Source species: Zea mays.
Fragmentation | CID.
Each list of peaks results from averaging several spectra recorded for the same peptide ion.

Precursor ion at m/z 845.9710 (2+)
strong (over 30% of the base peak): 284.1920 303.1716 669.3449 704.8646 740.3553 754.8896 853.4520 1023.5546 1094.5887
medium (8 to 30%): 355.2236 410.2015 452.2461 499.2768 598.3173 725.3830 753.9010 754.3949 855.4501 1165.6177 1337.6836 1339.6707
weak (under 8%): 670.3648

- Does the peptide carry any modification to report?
  No modifications to list.

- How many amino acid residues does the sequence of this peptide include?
  Residues: 18.

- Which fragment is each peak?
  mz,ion
853.4520,y8
284.1920,b3
740.3553,y7
303.1716,y3
1094.5887,y11
1023.5546,y10
725.3830,b9
754.3949,y16^2 iso1
452.2461,b5-NH3
355.2236,b4
753.9010,y16^2
1165.6177,y12

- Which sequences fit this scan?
  LAVANGAAGIIVSNHGAR
Probability: 0.99

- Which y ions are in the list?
  y3, y7, y8, y10, y11, y12 and y16.

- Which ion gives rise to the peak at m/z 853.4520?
  m/z 853.4520 is y8: the last 8 residues (IVSNHGAR), charge 1+.

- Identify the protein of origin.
  Glycolate oxidase 1 (GO1, A0A3L6E0R4), residues 241 to 258.

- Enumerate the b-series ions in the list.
  b3, b4 and b9.